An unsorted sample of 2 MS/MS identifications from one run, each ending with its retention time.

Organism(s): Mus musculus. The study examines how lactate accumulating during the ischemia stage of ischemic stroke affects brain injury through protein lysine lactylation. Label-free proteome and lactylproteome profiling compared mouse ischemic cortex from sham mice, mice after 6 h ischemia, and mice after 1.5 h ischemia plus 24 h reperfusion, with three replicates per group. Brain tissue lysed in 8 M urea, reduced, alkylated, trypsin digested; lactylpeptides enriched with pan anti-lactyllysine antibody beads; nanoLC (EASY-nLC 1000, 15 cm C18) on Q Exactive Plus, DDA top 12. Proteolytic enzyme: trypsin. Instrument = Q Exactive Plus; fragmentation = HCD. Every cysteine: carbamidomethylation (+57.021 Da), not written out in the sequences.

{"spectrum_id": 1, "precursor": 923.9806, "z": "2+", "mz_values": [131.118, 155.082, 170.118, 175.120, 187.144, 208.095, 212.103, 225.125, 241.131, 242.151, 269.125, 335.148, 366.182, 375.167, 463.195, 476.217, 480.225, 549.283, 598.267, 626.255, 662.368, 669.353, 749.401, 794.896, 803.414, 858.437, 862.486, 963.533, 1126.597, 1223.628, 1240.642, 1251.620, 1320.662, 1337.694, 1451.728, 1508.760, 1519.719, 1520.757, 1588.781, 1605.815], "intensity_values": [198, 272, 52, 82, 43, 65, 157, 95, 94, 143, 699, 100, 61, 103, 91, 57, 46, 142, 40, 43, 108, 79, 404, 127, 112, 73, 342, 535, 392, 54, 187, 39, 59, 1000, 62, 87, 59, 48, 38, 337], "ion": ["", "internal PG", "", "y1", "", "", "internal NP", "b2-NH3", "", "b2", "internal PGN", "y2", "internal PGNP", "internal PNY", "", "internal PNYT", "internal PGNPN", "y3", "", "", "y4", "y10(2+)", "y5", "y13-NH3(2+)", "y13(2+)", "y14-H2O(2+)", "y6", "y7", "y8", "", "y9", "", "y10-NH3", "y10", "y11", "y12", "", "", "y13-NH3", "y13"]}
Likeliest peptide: IQPGNPNYTLSLK(hib)CR (highly likely, 90%)
Elution time: 27.3 minutes

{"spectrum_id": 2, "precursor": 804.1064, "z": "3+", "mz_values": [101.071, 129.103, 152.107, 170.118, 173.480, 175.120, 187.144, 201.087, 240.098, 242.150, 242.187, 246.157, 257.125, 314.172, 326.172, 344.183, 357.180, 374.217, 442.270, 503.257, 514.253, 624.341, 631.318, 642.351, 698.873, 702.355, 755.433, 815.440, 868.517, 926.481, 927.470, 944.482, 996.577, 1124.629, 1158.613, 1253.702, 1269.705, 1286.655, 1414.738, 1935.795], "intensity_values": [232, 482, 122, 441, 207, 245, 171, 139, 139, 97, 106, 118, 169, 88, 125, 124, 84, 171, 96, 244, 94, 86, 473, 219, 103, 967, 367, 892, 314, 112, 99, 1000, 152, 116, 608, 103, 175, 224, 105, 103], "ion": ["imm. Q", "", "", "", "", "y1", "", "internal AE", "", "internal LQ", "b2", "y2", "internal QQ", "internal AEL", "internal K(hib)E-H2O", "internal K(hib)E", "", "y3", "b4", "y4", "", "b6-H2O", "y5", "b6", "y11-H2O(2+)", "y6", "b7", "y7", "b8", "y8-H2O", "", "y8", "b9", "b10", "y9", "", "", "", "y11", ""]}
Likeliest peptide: LKAEAELLQQQK(hib)ELAQEQAR (highly likely, 90%)
Elution time: 27.7 minutes